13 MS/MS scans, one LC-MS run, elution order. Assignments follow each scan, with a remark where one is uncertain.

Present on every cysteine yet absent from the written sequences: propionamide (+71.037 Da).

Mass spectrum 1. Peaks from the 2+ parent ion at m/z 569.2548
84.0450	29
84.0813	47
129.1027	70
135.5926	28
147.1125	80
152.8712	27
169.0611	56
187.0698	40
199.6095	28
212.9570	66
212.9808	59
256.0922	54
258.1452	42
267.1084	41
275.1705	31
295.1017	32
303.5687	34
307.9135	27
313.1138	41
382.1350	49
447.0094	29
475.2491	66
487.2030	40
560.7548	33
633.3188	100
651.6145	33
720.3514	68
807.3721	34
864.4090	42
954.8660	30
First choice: EGSGSSGTGE(+14.02)QK 90%
Precursor mass error: +0.4 ppm; Explained intensity: 56%; Backbone bonds with an ion: 7 of 11; Order not shown by the fragments: E1-G2, G4-S5, G7-T8, G9-E10
Ion assignments: 147.1125 (y1), 275.1705 (y2), 475.2491 (y4), 633.3188 (y6), 720.3514 (y7), 864.4090 (y9), 187.0698 (b2), 129.1027 (y1-H2O), 258.1452 (y2-NH3), 169.0611 (b2-H2O), 256.0922 (b3-H2O), 313.1138 (b4-H2O), 84.0450 (immonium E-H2O), 84.0813 (immonium K-NH3)

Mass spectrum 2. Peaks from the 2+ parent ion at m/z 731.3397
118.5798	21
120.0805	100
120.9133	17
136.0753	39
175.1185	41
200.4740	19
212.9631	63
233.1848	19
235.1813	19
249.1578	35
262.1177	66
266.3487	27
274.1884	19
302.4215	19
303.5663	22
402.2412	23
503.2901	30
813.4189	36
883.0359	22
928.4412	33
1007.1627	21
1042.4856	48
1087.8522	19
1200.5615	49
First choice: FNSANDD(-18.01)NVTQVR 85%
Precursor mass error: +0.3 ppm; Explained intensity: 55%; Backbone bonds with an ion: 8 of 12; Order not shown by the fragments: F1-N2, S3-A4, D7-V9
Ion assignments: 175.1185 (y1), 274.1884 (y2), 402.2412 (y3), 503.2901 (y4), 813.4189 (y7), 928.4412 (y8), 1042.4856 (y9), 1200.5615 (y11), 262.1177 (b2), 120.0805 (immonium F)

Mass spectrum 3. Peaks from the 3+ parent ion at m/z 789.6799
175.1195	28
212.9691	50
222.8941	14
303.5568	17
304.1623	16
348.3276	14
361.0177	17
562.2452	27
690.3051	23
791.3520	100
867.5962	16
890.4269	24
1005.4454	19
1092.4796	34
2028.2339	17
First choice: LNQSGASVGTDEDSDVTQEEER with an M+1 precursor 85%
Explained intensity: 65%; Backbone bonds with an ion: 8 of 21; Order not shown by the fragments: L1-D13
Ion assignments: 175.1195 (y1), 304.1623 (y2), 562.2452 (y4), 690.3051 (y5), 791.3520 (y6), 890.4269 (y7), 1005.4454 (y8), 1092.4796 (y9)

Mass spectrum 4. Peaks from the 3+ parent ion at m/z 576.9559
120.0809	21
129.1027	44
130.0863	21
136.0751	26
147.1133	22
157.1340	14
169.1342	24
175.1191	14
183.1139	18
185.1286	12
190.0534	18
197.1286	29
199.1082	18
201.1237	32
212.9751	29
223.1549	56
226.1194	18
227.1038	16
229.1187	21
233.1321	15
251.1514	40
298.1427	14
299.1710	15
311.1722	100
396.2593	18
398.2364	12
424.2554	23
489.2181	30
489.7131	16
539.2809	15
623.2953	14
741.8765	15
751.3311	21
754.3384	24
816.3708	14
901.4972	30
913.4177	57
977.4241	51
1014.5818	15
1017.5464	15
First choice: EVVPVNIPEAQEEM(+15.99)K with an M+1 precursor 75%
Ion assignments: 147.1133 (y1), 751.3311 (y6), 977.4241 (y8), 489.2181 (y8++), 229.1187 (b2), 129.1027 (y1-H2O), 130.0863 (y1-NH3), 816.3708 (y7-CH4SO), 201.1237 (a2)

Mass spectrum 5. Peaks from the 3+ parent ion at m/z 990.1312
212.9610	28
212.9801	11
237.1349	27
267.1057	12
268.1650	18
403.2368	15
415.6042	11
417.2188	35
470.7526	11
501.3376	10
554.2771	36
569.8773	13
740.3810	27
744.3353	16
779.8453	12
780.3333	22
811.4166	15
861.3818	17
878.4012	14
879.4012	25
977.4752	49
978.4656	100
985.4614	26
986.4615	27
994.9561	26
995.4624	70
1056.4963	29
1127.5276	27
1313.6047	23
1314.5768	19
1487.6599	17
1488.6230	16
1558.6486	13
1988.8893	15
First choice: HVN(+0.98)GQDQVVPGLYACGEAACASVHGANR with an M+2 precursor 75%
Ion assignments: 417.2188 (y4), 554.2771 (y5), 740.3810 (y7), 811.4166 (y8), 985.4614 (y9), 1056.4963 (y10), 1127.5276 (y11), 1313.6047 (y13), 1487.6599 (y14), 744.3353 (y14++), 779.8453 (y15++), 861.3818 (y16++), 1988.8893 (y19), 994.9561 (y19++), 237.1349 (b2), 780.3333 (b7), 879.4012 (b8), 978.4656 (b9), 986.4615 (y19-NH3++), 268.1650 (int. PGL), 995.4624 (y19++ 13C)

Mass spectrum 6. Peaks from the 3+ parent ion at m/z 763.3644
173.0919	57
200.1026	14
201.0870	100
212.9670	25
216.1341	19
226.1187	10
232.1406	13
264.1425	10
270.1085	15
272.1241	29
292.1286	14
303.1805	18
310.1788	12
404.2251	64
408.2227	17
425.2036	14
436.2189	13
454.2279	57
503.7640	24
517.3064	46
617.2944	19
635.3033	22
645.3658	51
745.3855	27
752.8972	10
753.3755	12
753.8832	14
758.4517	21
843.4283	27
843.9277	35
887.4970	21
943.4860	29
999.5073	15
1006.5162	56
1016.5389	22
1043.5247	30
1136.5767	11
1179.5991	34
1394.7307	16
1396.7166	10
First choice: EAESWYQTKYEELQVTAGR 75%
Ion assignments: 232.1406 (y2), 303.1805 (y3), 404.2251 (y4), 1394.7307 (y12), 843.4283 (y14++), 201.0870 (b2), 752.8972 (y13-H2O++), 173.0919 (a2), 843.9277 (y14++ 13C)

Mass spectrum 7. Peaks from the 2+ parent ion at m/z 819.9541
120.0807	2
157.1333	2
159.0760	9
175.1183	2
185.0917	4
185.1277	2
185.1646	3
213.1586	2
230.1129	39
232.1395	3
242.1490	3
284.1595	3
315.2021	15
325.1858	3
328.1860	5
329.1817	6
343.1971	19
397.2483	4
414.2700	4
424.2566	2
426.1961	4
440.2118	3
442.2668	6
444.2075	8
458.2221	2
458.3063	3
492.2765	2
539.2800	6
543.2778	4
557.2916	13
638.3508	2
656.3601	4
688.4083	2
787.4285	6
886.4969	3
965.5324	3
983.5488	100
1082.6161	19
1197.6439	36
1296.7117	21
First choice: TGAIVDVPVGE(+14.02)ELLGR 45% or TGAIVDVPVGEE(+14.02)LLGR 45%
Ion assignments for the first candidate: 175.1183 (y1), 232.1395 (y2), 458.3063 (y4), 787.4285 (y7), 886.4969 (y8), 983.5488 (y9), 492.2765 (y9++), 1082.6161 (y10), 1197.6439 (y11), 1296.7117 (y12), 159.0760 (b2), 230.1129 (b3), 343.1971 (b4), 442.2668 (b5), 557.2916 (b6), 656.3601 (b7), 965.5324 (y9-H2O), 325.1858 (b4-H2O), 424.2566 (b5-H2O), 539.2800 (b6-H2O), 638.3508 (b7-H2O), 315.2021 (a4), 414.2700 (a5), 157.1333 (int. AI-CO), 185.1277 (int. AI), 185.1646 (int. IV-CO), 213.1586 (int. IV), 242.1490 (int. GAI), 328.1860 (int. IVD)

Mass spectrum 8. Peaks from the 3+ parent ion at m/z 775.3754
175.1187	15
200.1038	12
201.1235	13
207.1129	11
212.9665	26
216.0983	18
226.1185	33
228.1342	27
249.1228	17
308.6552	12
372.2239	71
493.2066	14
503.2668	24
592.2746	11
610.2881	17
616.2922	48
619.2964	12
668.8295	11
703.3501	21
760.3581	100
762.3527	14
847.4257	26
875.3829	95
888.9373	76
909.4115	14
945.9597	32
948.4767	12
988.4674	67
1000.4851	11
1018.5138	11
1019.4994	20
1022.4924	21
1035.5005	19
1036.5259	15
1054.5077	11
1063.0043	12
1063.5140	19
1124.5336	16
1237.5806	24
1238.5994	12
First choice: AGASFNPELLTNVLDGSPENTR + a sodium ion in place of a proton (+21.982 Da) (site open) 90%
Ion assignments: 175.1187 (y1), 308.6552 (y5++), 760.3581 (y7), 875.3829 (y8), 988.4674 (y9), 888.9373 (y16++), 945.9597 (y17++), 1019.4994 (y18++), 1063.0043 (y19++), 200.1038 (b3), 909.4115 (b9), 1022.4924 (b10), 1237.5806 (b12), 1054.5077 (y19-NH3++), 216.0983 (int. TN), 1063.5140 (y19++ 13C)

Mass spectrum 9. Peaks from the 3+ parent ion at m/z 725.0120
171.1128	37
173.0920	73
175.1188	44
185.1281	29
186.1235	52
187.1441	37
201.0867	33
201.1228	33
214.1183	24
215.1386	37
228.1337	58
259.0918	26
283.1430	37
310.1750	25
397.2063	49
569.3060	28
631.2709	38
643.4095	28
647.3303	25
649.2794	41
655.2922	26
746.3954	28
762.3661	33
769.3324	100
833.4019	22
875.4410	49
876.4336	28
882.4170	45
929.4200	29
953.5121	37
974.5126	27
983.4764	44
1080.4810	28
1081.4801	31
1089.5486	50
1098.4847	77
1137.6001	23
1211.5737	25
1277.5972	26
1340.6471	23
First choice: TAFDE(+14.02)AIAELDTLNEESYK 80% or TAFD(+14.02)EAIAELDTLNEESYK 5%
Ion assignments for the first candidate: 310.1750 (y2), 397.2063 (y3), 655.2922 (y5), 769.3324 (y6), 882.4170 (y7), 1098.4847 (y9), 1211.5737 (y10), 173.0920 (b2), 649.2794 (b6), 762.3661 (b7), 833.4019 (b8), 1080.4810 (y9-H2O), 631.2709 (b6-H2O), 185.1281 (int. AI), 187.1441 (int. TL-CO), 201.0867 (int. AE), 215.1386 (int. TL), 228.1337 (int. LN), 259.0918 (int. DE(+14.02)), 1081.4801 (y9-H2O 13C)

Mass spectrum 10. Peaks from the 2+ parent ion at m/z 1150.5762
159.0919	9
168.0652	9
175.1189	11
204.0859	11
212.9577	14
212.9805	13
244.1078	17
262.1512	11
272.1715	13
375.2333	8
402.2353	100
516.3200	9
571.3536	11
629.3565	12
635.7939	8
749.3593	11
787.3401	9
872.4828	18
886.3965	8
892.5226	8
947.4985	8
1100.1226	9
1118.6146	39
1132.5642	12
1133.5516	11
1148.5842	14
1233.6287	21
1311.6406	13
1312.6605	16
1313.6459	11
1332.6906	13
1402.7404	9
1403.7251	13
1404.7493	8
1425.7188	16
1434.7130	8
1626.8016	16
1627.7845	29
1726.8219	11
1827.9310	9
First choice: GWEVTVSDLYAMNFNPVISR with an M+2 precursor 85%
Explained intensity: 18%; Backbone bonds with an ion: 8 of 19; Order not shown by the fragments: G1-W2, E3-V6, S7-L9, A11-N15, P16-V17
Ion assignments: 175.1189 (y1), 262.1512 (y2), 375.2333 (y3), 571.3536 (y5), 1148.5842 (y10), 1311.6406 (y11), 1626.8016 (y14), 244.1078 (b2), 159.0919 (immonium W)

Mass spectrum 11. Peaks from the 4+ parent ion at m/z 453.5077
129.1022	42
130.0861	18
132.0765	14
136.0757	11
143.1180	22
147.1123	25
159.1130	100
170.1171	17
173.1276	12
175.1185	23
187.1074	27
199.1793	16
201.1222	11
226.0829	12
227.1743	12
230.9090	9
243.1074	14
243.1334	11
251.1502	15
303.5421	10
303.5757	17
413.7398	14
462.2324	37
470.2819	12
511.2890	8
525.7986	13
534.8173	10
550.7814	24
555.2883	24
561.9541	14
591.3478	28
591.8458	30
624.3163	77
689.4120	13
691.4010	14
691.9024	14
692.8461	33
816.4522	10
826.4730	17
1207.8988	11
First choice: SVNQSLLELHKLATEK with an M+1 precursor 90%
Explained intensity: 44%; Backbone bonds with an ion: 7 of 15; Order not shown by the fragments: S1-V2, N3-Q4, S5-L6, L7-E8, K11-E15
Ion assignments: 147.1123 (y1), 689.4120 (y6), 826.4730 (y7), 413.7398 (y7++), 470.2819 (y8++), 591.3478 (y10++), 691.4010 (y12++), 187.1074 (b2), 129.1022 (y1-H2O), 130.0861 (y1-NH3), 525.7986 (y9-H2O++), 159.1130 (a2), 591.8458 (y10++ 13C), 691.9024 (y12++ 13C)

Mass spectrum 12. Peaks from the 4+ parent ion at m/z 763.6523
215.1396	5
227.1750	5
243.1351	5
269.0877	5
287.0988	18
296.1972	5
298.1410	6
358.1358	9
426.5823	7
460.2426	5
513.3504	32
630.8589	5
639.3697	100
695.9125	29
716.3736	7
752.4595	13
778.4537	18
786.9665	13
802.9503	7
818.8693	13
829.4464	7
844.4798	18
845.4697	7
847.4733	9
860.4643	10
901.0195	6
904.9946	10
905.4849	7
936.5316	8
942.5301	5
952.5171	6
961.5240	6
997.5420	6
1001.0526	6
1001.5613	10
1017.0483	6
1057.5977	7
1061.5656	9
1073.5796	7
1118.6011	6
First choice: unknown

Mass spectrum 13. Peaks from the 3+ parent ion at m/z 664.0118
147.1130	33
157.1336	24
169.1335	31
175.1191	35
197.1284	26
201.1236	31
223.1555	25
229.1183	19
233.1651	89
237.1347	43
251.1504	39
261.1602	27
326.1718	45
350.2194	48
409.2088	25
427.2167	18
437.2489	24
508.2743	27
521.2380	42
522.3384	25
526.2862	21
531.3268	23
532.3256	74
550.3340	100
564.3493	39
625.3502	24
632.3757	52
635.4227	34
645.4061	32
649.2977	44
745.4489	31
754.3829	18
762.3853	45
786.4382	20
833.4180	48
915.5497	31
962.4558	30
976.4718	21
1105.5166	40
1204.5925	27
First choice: IFPVETVVEE(+14.02)AIQCAEK 45% or IFPVETVVE(+14.02)EAIQCAEK 45%
Ion assignments for the first candidate: 147.1130 (y1), 521.2380 (y4), 649.2977 (y5), 762.3853 (y6), 833.4180 (y7), 976.4718 (y8), 1105.5166 (y9), 1204.5925 (y10), 261.1602 (b2), 786.4382 (b7), 233.1651 (a2), 326.1718 (int. PVE), 427.2167 (int. PVET), 526.2862 (int. PVETV)

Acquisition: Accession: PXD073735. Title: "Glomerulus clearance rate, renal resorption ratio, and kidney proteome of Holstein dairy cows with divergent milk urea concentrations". In terms of species, the sample is from Bos taurus. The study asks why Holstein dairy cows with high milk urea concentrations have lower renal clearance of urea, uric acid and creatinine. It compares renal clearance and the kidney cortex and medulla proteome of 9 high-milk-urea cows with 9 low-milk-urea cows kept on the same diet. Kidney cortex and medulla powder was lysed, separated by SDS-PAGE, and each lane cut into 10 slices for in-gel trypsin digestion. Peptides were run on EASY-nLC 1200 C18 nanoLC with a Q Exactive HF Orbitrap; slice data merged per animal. Recorded for this sample: strain: German Holstein; material: kidney cortex and medulla; medium: total mixed ration, 15% crude protein. Digestion enzyme: trypsin. Instrument for these spectra: Q Exactive HF.